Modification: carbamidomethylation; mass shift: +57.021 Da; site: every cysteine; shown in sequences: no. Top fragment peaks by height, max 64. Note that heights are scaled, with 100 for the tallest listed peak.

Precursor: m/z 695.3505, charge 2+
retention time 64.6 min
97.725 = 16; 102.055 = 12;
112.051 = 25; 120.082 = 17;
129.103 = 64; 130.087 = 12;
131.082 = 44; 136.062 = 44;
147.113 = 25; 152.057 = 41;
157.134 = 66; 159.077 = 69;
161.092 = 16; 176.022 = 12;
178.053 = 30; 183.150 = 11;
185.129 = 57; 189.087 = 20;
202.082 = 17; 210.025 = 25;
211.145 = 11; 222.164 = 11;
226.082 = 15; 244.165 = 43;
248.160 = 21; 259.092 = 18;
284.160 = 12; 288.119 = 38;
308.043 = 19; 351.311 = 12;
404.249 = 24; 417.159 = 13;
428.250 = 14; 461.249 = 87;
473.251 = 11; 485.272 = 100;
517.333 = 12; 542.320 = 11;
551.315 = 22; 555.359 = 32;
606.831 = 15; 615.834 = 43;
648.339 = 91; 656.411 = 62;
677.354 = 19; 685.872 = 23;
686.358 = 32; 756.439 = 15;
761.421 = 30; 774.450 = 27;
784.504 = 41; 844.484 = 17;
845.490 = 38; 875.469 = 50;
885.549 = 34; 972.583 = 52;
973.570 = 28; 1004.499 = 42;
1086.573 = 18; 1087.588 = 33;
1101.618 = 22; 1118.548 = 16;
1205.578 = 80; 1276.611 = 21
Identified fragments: y1 = 147.113, y2 = 244.165, y4 = 428.250, y5 = 485.272, y6 = 648.339, y7 = 761.421, y8 = 875.469, y9 = 1004.499, y10 = 1118.548, y11 = 1205.578, y12 = 1276.611, b2 = 185.129, y1-H2O = 129.103, y1-NH3 = 130.087, a2 = 157.134, E immonium = 102.055
Likeliest peptide: LASNENLYGPSPK - 0.90
Cleavages seen: 11 of 12
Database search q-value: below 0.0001
Neutral mass: 1388.686 Da
Apparently also in the isolation window: SAEESTKTGRPII, charge 2, m/z 694.88; its peaks: b2 = 159.077, b3 = 288.119, b4 = 417.159, y5 = 555.359, y6 = 656.411, y7 = 784.504, y8 = 885.549, y9 = 972.583

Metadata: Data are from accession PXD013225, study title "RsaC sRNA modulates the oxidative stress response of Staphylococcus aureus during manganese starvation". Taxonomy: Staphylococcus aureus. Sample conditions: material: cytoplasmic proteins; method: label-free nanoLC-MS/MS. Cleavage enzyme: trypsin.